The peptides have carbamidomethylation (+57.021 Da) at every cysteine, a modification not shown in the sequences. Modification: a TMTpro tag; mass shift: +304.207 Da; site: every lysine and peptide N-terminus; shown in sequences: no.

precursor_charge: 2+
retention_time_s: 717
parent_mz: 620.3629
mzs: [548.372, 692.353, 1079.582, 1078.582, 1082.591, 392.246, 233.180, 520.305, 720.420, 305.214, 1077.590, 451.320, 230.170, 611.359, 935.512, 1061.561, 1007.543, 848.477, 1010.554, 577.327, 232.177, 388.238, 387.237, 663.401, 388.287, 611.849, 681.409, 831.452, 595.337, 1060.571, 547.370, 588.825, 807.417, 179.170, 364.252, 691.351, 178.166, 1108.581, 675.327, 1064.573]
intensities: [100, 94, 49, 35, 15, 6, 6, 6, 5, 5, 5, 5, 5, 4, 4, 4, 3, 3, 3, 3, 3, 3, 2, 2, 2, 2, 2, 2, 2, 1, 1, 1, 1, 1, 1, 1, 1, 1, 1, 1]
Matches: {"GASGDPK": 0.90}
PTMs: only the fixed ones; Molecular formula: C41[13C]14H92N10[15N]4O17; Theoretical neutral mass: 1238.7116 Da; Precursor mass error: -0.3 ppm; Matched intensity: 58%; Backbone bonds with an ion: 4 of 6; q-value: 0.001; Neutral mass: 1238.711 Da; Specificity: one end was not made by the enzyme; Order not shown by the fragments: G1-S3
Peak identities: 305.214 -> intact tag; 451.320 -> y1; 520.305 -> b3; 548.372 -> y2; 577.327 -> b4; 611.359 -> parent-H2O++; 611.849 -> parent-NH3++; 663.401 -> y3; 692.353 -> b5; 720.420 -> y4

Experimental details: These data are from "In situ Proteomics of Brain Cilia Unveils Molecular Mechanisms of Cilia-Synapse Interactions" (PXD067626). The sample was sourced from Mus musculus. Sample conditions: extract: streptavidin-enriched biotinylated proteins; fraction: fraction 4. Protein digestion was performed with trypsin. Fragmentation used: HCD.